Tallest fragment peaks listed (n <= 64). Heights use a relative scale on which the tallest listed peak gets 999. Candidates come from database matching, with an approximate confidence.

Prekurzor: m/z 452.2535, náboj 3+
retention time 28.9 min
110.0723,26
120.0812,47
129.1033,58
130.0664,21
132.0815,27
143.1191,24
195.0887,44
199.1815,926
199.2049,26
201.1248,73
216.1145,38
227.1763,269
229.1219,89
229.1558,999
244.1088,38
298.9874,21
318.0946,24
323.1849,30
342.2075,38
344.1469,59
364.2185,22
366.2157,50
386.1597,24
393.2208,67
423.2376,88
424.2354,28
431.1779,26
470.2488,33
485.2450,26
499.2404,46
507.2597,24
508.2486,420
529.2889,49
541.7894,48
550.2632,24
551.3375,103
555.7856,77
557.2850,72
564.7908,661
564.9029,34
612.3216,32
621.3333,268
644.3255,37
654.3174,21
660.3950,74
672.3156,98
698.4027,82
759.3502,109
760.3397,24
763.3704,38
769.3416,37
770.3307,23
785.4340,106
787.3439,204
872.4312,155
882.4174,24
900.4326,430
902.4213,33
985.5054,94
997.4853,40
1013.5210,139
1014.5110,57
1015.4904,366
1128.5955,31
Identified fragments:
- 229.16: y2 +PL
- 366.22: y3 +H
- 423.24: y4 +G
- 551.34: y5 +K
- 698.40: y6 +F
- 785.43: y7 +S
- 393.22: y7^2
- 1015.49: y9 +DD
- 508.25: y9^2
- 564.79: y10^2 +L
- 621.33: y11^2 +L
- 227.18: b2 +IL
- 612.32: b11^2
- 997.49: y9-18
- 499.24: y9-18^2
- 555.79: y10-18^2
- 199.18: a2
- 195.09: int. GH
- 318.09: int. DDS
- 323.18: int. KGH
- 344.15: int. LDD
- 431.18: int. LDDS
- 110.07: imm. H
- 120.08: imm. F
Top candidate: ILLDDSFKGHPL - secure
Elemental formula: C63H99N15O18
Monoisotopic mass: 1353.7293 Da
Error: +6.9 ppm
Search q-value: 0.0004
Observed mass: 1353.739 Da
Termini: one end was not made by the enzyme
Stretches of unproven order: none

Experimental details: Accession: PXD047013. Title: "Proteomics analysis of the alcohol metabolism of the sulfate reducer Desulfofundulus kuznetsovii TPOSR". Organism(s): Desulfofundulus sp. TPOSR. Sample details: strain: TPOSR (DSM 110707); genome: GCF_011393055.1; material: cells; time: mid-exponential phase. The enzyme used for digestion was trypsin. The instrument in this experiment was Orbitrap Exploris 480; ions were fragmented by HCD.